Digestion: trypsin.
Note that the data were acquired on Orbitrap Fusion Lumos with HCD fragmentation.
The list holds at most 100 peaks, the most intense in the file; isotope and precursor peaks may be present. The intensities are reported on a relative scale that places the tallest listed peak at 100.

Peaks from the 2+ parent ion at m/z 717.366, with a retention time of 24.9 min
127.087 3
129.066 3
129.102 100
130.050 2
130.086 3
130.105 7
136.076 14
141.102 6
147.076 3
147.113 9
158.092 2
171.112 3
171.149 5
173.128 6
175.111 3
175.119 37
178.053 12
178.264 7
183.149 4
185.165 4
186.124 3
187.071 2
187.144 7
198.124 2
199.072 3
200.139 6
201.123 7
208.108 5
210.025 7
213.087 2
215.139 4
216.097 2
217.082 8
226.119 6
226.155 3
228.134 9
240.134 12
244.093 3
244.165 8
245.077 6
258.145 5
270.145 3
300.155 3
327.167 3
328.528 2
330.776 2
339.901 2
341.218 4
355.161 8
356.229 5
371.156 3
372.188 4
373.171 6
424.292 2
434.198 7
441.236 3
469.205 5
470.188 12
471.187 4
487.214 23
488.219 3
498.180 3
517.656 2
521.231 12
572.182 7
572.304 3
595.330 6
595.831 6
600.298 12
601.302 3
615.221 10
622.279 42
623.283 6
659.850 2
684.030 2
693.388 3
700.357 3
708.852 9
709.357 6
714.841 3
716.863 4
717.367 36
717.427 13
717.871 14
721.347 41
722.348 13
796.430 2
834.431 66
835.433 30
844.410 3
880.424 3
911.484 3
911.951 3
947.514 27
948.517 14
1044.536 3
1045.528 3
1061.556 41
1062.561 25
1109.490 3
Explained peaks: 175.119 -> y1 +R | 434.198 -> y4 +GSD | 521.231 -> y5 +S | 622.279 -> y6 +T | 721.347 -> y7 +V | 834.431 -> y8 +L | 947.514 -> y9 +I | 1061.556 -> y10 +N | 595.330 -> y11++ +K | 659.850 -> y12++ +E | 245.077 -> b2 +DE | 373.171 -> b3 +K | 487.214 -> b4 +N | 600.298 -> b5 +I | 158.092 -> y1-NH3 | 1044.536 -> y10-NH3 | 355.161 -> b3-H2O | 469.205 -> b4-H2O | 470.188 -> b4-NH3 | 217.082 -> a2 | 572.304 -> a5 | 708.852 -> parent-NH3++ | 717.367 -> parent++ | 173.128 -> int VT-CO | 200.139 -> int NI-CO | 201.123 -> int VT | 228.134 -> int NI | 240.134 -> int EK-H2O | 258.145 -> int EK | 341.218 -> int NIL | 356.229 -> int KNI | 372.188 -> int EKN | 471.187 -> b4-NH3 iso1 | 488.219 -> b4 iso1 | 595.831 -> y11++ iso1 | 601.302 -> b5 iso1 | 623.283 -> y6 iso1 | 709.357 -> parent-NH3++ iso1 | 717.871 -> parent++ iso1 | 722.348 -> y7 iso1 | 835.433 -> y8 iso1 | 948.517 -> y9 iso1 | 1062.561 -> y10 iso1
Best match: DEKNILVTSGSDR (99%)
Chemical formula: C58H100N18O24; Calculated monoisotopic mass: 1432.7158 Da; Share of listed intensity explained: 64%; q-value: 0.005; Observed mass: 1432.717 Da; Specificity: one end was not made by the enzyme; Order not fixed by the main ion series: G10-D12